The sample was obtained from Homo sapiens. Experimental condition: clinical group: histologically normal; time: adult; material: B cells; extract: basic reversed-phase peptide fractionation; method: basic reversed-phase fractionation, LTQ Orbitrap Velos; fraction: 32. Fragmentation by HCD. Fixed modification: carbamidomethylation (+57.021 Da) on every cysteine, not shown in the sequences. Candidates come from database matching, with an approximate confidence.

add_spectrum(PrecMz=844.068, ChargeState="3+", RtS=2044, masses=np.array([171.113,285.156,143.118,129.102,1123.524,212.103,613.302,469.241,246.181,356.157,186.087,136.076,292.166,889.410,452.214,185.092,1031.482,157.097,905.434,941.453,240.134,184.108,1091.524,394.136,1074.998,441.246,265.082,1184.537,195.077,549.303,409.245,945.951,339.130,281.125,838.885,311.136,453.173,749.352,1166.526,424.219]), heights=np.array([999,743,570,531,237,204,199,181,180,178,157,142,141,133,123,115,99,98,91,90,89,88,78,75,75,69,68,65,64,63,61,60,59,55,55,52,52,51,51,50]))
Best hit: VANPSGNLTETYVQDRGDGM[Oxidation]YKV, near certain, 99%
PTMs: oxidation on M20 | Formula: C107H168N30O39S | Explained intensity: 82% | Bond coverage: 12 of 22 | Organism: Homo sapiens | Neutral mass: 2529.182 Da | Order not shown by the fragments: V1-A2, G6-N7, E10-V13, Q14-D15, R16-D18, G19-M20, K22-V23
Marked peaks: b2 171.113, b3 285.156, a2 143.118, y20++ 1123.524, int NP 212.103, y5 613.302, b5 469.241, y2 246.181, y6-NH3++ 356.157, int AN 186.087, immonium Y 136.076, int YK 292.166, y15++ 889.410, b5-NH3 452.214, int PS 185.092, y18++ 1031.482, int PS-CO 157.097, y8 941.453, int NP-CO 184.108, y20-CH4SO++ 1091.524, y19++ 1074.998, a5 441.246, y10 1184.537, y5-CH4SO 549.303, y3 409.245, y16++ 945.951, y14++ 838.885, y20+++ 749.352, y10-H2O 1166.526